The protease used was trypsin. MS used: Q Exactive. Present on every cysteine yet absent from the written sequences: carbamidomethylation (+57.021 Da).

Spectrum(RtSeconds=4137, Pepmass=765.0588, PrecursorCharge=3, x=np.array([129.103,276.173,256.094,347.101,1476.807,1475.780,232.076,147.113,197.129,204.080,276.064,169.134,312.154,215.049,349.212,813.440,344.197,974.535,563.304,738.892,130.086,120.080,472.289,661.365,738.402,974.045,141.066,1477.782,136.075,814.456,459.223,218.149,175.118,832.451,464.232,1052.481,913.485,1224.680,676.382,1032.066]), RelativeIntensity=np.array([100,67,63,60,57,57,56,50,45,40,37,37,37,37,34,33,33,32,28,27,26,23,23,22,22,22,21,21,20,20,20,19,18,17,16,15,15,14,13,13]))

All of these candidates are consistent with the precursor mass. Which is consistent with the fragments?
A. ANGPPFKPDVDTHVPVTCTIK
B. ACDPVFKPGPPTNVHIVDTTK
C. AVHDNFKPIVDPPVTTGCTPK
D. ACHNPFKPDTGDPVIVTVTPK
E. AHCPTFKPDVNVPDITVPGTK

ACDPVFKPGPPTNVHIVDTTK, listed as B.

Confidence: confident
Matched peaks:
| m/z | ion |
|---|---|
| 147.11 | y1 |
| 349.21 | y3 |
| 464.23 | y4 |
| 563.30 | y5 |
| 676.38 | y6 |
| 813.44 | y7 |
| 1224.68 | y11 |
| 661.37 | y12++ |
| 1475.78 | y14 |
| 738.40 | y14++ |
| 974.05 | y18++ |
| 232.08 | b2 |
| 347.10 | b3 |
| 129.10 | y1-H2O |
| 130.09 | y1-NH3 |
| 1052.48 | b10-NH3 |
| 204.08 | a2 |
| 169.13 | internal-PV-CO |
| 197.13 | internal-PV |
| 276.06 | internal-CD |
| 276.17 | internal-FK |
| 312.15 | internal-DPV |
| 344.20 | internal-PVF |
| 459.22 | internal-DPVF |
| 120.08 | imm(F) |